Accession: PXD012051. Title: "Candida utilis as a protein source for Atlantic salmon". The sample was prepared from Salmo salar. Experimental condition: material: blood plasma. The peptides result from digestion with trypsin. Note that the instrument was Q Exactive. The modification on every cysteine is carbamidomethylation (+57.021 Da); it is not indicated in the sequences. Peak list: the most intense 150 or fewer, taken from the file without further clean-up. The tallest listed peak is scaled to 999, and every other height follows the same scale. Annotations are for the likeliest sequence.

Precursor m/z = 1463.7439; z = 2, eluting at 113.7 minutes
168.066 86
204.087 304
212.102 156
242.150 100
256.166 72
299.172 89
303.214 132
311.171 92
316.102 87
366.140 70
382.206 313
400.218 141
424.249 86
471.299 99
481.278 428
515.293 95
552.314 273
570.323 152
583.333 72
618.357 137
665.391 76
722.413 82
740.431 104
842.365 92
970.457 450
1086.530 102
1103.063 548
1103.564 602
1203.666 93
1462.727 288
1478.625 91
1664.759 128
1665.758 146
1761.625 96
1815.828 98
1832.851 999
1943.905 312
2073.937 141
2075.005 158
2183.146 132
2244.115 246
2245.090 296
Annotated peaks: y2 303.214, y4 515.293, y7 970.457, y13 1664.759, y15 1832.851, y19 2244.115, b3 299.172, b4 400.218, b6 570.323, b8 740.431, y15-NH3 1815.828, b4-H2O 382.206, b5-H2O 481.278, b6-H2O 552.314, b8-H2O 722.413, int. LQ 242.150, y13 isotope 1665.758
First choice: AVQTVAIGLLQPAPATFYDYYEPDRK
Confidence: probable, 90%
Other possibilities: nothing close
Chemical formula: C136H204N32O40
Calculated monoisotopic mass: 2925.4913 Da
Precursor error: -6.2 ppm
Bonds covered: 10 of 25
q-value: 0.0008
Protein: Complement C4 (LOC106573398, A0ABM3EVL7)
Protein positions: 1521-1546
Measured neutral mass: 2925.473 Da